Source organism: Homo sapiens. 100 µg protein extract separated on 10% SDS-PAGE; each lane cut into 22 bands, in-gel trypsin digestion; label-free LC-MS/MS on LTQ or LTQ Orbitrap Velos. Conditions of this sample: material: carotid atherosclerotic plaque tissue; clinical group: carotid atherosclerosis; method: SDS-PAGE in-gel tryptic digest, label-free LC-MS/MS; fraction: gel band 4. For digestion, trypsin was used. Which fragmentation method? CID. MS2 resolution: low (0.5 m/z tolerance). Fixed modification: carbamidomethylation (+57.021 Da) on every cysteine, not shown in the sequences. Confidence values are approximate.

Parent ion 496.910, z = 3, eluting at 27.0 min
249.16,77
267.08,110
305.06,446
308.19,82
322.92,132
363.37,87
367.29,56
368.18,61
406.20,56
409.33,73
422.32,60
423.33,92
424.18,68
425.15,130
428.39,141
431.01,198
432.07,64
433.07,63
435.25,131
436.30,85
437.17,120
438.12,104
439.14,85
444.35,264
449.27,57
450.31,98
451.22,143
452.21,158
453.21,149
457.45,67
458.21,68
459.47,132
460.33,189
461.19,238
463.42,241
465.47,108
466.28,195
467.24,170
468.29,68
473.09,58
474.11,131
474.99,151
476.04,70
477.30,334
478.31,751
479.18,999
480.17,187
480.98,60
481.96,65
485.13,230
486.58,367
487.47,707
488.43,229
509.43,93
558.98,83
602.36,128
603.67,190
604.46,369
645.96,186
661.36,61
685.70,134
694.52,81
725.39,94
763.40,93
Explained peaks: no assignments
Potential peptides: unassigned